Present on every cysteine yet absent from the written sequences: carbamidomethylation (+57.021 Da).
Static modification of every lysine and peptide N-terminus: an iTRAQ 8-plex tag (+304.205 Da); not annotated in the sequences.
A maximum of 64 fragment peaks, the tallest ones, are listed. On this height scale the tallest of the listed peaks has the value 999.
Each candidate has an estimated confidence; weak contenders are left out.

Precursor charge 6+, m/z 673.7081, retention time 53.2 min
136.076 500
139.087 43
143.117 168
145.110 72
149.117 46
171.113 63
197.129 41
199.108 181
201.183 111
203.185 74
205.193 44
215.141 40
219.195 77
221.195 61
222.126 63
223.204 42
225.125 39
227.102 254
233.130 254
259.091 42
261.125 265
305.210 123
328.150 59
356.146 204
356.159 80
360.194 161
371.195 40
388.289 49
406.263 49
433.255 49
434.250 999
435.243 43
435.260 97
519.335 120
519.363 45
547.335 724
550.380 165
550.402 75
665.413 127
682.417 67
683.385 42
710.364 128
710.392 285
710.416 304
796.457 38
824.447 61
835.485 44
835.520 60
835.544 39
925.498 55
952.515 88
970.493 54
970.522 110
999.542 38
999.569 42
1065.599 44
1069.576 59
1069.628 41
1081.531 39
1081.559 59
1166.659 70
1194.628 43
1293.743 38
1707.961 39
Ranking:
1. EIYPYVIQELRPTLNELGISTPEELGLDKV (prob. 90%)
Molecular formula: C170[13C]14H298N42[15N]2O56; Intensity explained: 56%; From protein: Cytochrome c oxidase subunit 5A, mitochondrial (COX5A, A0ABI7ZZN3); Organism: Felis catus
Interpreted peaks: {"y2": 550.380, "y3": 665.413, "y5": 835.520, "y15++": 952.515, "b1": 434.250, "b2": 547.335, "b3": 710.392, "b5": 970.522, "b6": 1069.576, "a1": 406.263, "a2": 519.335, "a3": 682.417, "LG-CO internal": 143.117, "LG internal": 171.113, "PT internal": 199.108, "PE internal": 227.102, "EE internal": 259.091, "TPE internal": 328.150, "Imm-Y": 136.076, "whole tag": 305.210}

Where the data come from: Organism(s): Felis catus. Conditions of this sample: time: 7 days post-infection. Proteolysis was carried out with trypsin. The instrument was TripleTOF 5600.